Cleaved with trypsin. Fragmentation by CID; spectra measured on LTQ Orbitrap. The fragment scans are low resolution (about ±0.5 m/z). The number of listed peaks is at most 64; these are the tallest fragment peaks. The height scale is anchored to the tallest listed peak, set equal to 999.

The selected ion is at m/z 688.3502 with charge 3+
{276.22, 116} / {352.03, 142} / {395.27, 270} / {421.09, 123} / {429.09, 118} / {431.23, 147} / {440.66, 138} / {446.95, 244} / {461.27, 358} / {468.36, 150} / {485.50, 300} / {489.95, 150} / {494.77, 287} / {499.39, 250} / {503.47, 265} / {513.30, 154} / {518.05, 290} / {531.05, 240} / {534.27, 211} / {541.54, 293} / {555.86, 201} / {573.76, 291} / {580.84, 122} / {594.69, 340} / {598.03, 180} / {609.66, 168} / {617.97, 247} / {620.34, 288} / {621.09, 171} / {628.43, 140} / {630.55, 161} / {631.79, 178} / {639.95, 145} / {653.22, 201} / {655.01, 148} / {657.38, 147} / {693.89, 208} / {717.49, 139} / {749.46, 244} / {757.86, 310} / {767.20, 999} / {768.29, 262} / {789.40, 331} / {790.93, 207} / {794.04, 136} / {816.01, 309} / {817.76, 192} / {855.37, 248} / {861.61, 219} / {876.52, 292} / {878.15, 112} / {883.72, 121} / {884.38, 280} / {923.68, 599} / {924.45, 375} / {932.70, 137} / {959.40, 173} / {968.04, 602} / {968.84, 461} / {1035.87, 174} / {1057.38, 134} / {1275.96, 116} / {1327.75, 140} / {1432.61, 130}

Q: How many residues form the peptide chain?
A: Length: 21 residues.

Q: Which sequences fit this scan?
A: KAETTPSGQEGTSSAGKVEAK, probability 99%

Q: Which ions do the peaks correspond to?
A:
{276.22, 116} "none" / {352.03, 142} "none" / {395.27, 270} "y8(2+)" / {421.09, 123} "none" / {429.09, 118} "none" / {431.23, 147} "none" / {440.66, 138} "none" / {446.95, 244} "none" / {461.27, 358} "none" / {468.36, 150} "none" / {485.50, 300} "none" / {489.95, 150} "none" / {494.77, 287} "none" / {499.39, 250} "none" / {503.47, 265} "none" / {513.30, 154} "b5-H2O" / {518.05, 290} "y11(2+)" / {531.05, 240} "none" / {534.27, 211} "none" / {541.54, 293} "none" / {555.86, 201} "none" / {573.76, 291} "none" / {580.84, 122} "none" / {594.69, 340} "b12(2+)" / {598.03, 180} "none" / {609.66, 168} "none" / {617.97, 247} "none" / {620.34, 288} "none" / {621.09, 171} "none" / {628.43, 140} "b6" / {630.55, 161} "none" / {631.79, 178} "none" / {639.95, 145} "none" / {653.22, 201} "none" / {655.01, 148} "none" / {657.38, 147} "none" / {693.89, 208} "none" / {717.49, 139} "none" / {749.46, 244} "none" / {757.86, 310} "y16-H2O(2+)" / {767.20, 999} "y16(2+)" / {768.29, 262} "none" / {789.40, 331} "y8" / {790.93, 207} "none" / {794.04, 136} "none" / {816.01, 309} "none" / {817.76, 192} "y17(2+)" / {855.37, 248} "none" / {861.61, 219} "none" / {876.52, 292} "y9" / {878.15, 112} "none" / {883.72, 121} "none" / {884.38, 280} "none" / {923.68, 599} "b19(2+)" / {924.45, 375} "none" / {932.70, 137} "y19(2+)" / {959.40, 173} "none" / {968.04, 602} "y20(2+)" / {968.84, 461} "none" / {1035.87, 174} "none" / {1057.38, 134} "none" / {1275.96, 116} "none" / {1327.75, 140} "none" / {1432.61, 130} "b15"